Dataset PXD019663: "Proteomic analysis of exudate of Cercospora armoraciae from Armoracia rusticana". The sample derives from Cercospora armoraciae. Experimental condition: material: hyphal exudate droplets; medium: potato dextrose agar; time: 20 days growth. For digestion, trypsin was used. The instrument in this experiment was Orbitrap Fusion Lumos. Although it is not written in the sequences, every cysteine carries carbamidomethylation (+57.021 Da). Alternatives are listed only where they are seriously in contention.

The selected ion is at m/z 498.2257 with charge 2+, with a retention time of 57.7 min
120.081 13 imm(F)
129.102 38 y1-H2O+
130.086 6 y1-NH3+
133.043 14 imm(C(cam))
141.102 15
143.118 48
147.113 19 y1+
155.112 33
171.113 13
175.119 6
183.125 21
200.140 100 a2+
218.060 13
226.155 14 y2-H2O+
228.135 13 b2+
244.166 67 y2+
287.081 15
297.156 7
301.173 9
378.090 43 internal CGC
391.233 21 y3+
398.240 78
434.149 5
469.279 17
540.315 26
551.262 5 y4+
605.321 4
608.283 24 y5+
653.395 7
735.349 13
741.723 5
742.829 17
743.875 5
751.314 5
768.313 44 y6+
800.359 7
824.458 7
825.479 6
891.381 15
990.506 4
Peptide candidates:
#1 NICGCFPK: almost certain
Modifications: only the fixed ones; Chemical formula: C42H66N12O12S2; Error: +0.4 ppm; Share of listed intensity explained: 51%; Bonds covered: 6 of 7; Neutral mass: 994.437 Da